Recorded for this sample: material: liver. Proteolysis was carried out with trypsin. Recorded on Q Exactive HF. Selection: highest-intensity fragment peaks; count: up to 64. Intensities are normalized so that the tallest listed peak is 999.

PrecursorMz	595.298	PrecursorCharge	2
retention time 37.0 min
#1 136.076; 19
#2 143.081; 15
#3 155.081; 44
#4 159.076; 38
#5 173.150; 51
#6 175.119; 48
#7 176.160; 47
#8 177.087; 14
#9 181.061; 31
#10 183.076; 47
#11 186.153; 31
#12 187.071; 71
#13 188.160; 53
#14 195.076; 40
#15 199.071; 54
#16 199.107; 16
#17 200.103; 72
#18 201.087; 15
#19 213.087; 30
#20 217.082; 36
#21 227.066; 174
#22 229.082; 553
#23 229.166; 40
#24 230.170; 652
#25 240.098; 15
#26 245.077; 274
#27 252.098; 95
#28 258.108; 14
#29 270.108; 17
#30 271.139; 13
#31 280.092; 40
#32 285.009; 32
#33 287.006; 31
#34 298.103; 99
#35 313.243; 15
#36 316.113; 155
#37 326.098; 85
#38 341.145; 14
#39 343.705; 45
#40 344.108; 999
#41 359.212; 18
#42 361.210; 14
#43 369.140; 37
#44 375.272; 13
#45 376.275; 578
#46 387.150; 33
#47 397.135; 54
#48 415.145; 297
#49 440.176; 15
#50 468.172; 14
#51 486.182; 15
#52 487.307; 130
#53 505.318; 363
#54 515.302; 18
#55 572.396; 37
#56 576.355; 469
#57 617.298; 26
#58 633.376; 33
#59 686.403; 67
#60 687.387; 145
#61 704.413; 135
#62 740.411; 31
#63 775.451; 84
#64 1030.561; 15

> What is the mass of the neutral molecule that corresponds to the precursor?
With 1.00728 as the proton mass, (m/z − 1.00728) × 2 = 1188.581 Da.

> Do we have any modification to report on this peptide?
The answer is yes: acetylation on the N-terminus and a TMT 6/10/11-plex tag on K9.

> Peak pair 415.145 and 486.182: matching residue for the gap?
Delta = 71.037; match: alanine (A) (residue mass 71.037).

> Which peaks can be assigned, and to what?
143.081 int. AA, 159.076 int. DA-CO, 187.071 int. DA, 200.103 int. AQ, 201.087 a2, 217.082 int. ED-CO, 227.066 int. ED-H2O, 229.082 b2, 230.170 intact tag, 245.077 int. ED, 258.108 int. DAA, 271.139 int. AAQ, 316.113 a3, 326.098 b3-H2O, 343.705 y4-H2O++, 344.108 b3, 376.275 y1, 387.150 a4, 397.135 b4-H2O, 415.145 b4, 468.172 b5-H2O, 486.182 b5, 487.307 y2-H2O, 505.318 y2, 576.355 y3, 686.403 y4-H2O, 687.387 y4-NH3, 704.413 y4, 775.451 y5

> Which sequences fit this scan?
(+42.01)-GEDAAQAEK(+229.16) - 0.99

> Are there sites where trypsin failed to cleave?
No missed sites.

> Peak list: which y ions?
y1, y2, y3, y4 and y5.

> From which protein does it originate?
Caveolae-associated protein 2 (Cavin2, Q63918), residues 2 to 10.

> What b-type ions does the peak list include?
b2, b3, b4 and b5.